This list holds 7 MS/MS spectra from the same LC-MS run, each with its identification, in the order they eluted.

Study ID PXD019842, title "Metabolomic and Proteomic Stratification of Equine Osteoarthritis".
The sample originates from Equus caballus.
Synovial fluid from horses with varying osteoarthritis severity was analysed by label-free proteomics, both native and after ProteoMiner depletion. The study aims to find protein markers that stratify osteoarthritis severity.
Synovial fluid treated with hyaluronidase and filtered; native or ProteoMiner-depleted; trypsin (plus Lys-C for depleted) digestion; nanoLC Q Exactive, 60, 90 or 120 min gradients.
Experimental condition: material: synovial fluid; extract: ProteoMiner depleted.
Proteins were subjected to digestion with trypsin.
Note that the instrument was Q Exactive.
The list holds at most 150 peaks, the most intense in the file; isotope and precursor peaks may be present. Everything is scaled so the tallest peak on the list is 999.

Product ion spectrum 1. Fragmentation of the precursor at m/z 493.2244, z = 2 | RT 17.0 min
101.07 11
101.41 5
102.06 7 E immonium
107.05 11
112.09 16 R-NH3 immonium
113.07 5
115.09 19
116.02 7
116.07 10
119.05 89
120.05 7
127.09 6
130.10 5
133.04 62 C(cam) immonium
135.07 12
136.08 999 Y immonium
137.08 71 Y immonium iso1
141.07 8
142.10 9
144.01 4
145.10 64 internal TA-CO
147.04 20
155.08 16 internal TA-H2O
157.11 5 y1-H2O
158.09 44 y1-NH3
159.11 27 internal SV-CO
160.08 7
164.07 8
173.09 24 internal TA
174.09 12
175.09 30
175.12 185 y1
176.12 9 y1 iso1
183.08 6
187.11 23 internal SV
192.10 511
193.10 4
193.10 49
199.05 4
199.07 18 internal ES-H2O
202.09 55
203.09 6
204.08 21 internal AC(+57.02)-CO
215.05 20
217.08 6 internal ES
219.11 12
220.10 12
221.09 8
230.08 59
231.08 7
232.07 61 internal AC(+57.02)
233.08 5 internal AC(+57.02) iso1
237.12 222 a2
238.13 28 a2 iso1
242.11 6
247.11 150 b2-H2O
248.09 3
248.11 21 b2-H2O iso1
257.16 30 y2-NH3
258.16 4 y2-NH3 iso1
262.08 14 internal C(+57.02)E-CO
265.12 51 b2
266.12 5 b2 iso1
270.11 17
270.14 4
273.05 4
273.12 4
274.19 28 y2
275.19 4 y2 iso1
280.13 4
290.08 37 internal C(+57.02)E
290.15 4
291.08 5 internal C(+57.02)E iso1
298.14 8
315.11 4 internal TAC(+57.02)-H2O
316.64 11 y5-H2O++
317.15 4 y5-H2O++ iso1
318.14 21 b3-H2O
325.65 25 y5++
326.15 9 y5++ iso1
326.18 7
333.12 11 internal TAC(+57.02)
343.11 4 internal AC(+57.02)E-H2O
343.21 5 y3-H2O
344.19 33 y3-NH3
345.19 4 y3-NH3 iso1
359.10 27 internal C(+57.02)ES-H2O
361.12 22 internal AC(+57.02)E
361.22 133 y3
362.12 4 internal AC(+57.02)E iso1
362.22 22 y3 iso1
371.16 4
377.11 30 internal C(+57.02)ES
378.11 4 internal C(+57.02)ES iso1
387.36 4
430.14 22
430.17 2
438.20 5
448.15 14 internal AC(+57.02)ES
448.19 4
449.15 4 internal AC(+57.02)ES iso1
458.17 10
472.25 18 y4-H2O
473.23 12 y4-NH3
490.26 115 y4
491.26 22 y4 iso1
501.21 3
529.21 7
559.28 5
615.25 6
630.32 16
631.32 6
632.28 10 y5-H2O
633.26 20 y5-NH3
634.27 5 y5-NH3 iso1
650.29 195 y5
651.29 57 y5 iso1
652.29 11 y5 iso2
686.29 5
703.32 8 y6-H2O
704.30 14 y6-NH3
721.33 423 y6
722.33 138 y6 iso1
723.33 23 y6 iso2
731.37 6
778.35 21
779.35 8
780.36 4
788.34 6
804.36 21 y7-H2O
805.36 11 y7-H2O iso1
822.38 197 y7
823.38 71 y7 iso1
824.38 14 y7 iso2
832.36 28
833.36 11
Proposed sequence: YTAC(+57.02)ESVR, 99%
Formula: C40H64N12O15S | Protein match: Prothrombin (F2, F7BFJ1) | Measured neutral mass: 984.434 Da

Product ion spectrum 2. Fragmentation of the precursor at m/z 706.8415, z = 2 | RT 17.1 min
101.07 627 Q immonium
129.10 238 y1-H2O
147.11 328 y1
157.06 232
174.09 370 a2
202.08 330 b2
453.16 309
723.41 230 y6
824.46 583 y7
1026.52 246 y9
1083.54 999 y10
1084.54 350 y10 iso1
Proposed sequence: NSQGSDTAYRVSK, 99%
Formula: C57H93N19O23 | Protein match: Collagen type XI alpha 1 chain (COL11A1, A0A5F5PZG0) | Measured neutral mass: 1411.668 Da

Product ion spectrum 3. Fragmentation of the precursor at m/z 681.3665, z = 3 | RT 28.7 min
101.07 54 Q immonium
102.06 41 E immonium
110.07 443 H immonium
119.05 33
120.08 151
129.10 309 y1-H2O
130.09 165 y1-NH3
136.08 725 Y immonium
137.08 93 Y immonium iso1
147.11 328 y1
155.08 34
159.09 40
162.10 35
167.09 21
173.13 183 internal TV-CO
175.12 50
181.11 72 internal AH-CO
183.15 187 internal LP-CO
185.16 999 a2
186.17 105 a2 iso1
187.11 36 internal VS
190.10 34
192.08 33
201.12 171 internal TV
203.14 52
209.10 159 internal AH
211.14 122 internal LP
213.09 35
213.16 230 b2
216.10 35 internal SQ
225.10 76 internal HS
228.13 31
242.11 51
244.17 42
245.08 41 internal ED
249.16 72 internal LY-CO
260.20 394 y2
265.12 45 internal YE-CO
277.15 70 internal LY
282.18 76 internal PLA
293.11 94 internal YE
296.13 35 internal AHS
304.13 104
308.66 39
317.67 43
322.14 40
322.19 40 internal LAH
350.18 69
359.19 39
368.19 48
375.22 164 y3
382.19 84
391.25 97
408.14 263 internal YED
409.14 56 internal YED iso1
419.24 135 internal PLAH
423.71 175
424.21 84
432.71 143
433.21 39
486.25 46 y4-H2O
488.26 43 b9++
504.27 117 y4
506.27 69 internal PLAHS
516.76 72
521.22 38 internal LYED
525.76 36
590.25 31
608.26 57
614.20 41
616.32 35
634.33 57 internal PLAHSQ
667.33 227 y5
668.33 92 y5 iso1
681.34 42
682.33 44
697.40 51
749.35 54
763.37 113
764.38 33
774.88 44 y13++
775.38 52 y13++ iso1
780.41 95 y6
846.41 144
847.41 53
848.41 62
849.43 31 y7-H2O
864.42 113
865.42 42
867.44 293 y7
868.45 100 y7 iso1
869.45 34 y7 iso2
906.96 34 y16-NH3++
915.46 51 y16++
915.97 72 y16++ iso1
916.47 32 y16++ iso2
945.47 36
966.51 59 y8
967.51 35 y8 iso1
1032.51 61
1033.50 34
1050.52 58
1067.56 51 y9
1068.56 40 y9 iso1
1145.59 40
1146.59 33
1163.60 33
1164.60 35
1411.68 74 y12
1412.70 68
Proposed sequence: VLPLAHSQETVSLYEDLK, 99%
Formula: C92H148N22O30 | Measured neutral mass: 2041.078 Da

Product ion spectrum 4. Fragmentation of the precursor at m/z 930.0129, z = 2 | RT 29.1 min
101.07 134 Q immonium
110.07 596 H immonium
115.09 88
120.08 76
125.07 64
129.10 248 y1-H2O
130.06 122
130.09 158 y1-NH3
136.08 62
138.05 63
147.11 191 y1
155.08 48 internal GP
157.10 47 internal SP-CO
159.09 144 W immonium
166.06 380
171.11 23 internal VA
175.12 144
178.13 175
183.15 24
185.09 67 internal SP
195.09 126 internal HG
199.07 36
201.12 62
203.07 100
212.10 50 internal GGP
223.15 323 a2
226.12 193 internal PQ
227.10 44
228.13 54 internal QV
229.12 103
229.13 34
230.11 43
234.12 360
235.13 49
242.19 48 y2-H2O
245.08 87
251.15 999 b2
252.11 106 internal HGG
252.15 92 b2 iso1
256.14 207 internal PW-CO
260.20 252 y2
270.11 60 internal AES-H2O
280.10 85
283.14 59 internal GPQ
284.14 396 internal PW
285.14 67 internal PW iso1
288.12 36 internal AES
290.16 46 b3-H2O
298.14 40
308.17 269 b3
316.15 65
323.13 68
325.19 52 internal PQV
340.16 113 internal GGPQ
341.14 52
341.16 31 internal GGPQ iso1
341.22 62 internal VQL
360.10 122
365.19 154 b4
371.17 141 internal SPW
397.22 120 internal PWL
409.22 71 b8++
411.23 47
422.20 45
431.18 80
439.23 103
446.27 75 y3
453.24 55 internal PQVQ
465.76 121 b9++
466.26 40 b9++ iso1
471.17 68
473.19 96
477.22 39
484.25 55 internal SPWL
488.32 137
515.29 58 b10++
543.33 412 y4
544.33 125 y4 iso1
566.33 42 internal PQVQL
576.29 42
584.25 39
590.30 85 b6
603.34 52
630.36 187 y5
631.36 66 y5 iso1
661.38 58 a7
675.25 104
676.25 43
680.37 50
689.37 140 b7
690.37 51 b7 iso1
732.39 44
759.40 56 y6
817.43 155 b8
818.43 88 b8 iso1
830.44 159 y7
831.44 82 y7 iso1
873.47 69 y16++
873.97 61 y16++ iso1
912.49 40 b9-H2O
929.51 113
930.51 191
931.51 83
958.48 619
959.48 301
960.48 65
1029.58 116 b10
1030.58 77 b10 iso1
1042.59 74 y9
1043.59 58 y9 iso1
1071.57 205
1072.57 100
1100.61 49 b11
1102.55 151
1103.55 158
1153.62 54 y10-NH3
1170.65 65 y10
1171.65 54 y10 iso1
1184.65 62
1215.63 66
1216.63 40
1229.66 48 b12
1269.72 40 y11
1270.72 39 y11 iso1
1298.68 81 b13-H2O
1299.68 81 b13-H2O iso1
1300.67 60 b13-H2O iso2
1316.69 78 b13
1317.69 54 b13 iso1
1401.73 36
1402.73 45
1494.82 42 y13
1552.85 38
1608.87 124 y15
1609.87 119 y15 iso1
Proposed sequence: LHGGPQVQLVAESPWLK, 99%
Formula: C86H135N23O23 | Protein match: C4a anaphylatoxin (LOC100059239, A0A9L0R7H5) | Measured neutral mass: 1858.011 Da

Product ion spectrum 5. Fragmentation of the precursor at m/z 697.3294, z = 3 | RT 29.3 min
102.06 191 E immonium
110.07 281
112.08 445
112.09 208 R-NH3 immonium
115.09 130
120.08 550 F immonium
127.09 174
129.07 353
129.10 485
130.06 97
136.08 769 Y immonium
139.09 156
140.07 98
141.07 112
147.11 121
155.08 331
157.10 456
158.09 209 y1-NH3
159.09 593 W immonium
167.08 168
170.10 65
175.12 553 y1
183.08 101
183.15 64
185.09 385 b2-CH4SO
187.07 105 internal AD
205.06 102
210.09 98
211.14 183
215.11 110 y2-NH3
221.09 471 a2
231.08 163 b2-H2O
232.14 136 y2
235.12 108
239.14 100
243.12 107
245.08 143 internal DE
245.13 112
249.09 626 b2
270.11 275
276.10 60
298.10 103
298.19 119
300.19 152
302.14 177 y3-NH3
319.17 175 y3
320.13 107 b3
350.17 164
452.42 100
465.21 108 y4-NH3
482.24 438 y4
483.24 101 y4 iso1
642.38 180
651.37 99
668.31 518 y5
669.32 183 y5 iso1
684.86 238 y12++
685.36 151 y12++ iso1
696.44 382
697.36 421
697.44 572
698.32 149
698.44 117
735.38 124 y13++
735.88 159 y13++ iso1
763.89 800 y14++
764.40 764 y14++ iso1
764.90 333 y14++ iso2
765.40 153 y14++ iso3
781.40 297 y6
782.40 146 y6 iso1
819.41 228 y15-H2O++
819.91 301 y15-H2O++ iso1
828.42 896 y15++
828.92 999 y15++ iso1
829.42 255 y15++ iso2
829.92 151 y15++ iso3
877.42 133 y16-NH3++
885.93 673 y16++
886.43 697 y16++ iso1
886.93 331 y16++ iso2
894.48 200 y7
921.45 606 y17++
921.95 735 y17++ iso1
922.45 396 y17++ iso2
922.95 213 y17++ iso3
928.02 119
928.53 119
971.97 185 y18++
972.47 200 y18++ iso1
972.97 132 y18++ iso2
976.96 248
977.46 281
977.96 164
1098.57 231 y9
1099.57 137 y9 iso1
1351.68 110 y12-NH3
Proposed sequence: M(+15.99)TADEGTGGRGFLLWYSGR, 99%
Formula: C91H136N26O29S | Protein match: Procollagen C-endopeptidase enhancer (PCOLCE, F6WZ69) | Measured neutral mass: 2088.966 Da

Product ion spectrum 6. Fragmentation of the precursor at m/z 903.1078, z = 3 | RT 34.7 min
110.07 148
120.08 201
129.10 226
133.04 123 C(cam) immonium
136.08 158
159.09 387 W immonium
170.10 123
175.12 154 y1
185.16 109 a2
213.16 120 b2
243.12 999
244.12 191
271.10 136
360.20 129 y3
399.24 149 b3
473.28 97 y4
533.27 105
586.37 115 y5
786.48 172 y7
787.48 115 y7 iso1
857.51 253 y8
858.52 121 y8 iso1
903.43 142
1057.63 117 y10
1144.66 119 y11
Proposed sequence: VLWLGDC(+57.02)DVSNSGC(+57.02)SSLASLLLANR, 90%
Formula: C114H187N33O39S2 | Protein match: Ribonuclease inhibitor (RNH1, A0A3Q2GW51) | Measured neutral mass: 2706.302 Da

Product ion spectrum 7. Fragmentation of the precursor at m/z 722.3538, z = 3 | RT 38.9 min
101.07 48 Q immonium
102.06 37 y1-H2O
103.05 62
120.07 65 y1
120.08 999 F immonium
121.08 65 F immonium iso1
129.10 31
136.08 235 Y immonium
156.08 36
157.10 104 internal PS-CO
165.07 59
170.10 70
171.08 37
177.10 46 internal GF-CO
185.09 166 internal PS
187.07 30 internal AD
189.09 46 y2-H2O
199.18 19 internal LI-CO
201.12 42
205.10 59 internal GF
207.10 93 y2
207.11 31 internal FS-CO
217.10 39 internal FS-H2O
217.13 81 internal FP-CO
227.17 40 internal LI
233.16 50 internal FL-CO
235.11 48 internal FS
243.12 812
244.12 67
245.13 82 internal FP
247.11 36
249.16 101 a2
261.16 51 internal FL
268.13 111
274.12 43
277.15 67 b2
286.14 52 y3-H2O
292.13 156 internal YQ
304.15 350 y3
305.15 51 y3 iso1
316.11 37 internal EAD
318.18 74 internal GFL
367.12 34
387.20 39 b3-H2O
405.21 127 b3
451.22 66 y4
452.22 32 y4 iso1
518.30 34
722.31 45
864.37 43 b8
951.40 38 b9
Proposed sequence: IYQGSEADSVFSGFLIFPST, 90%
Formula: C101H145N21O32 | Measured neutral mass: 2164.040 Da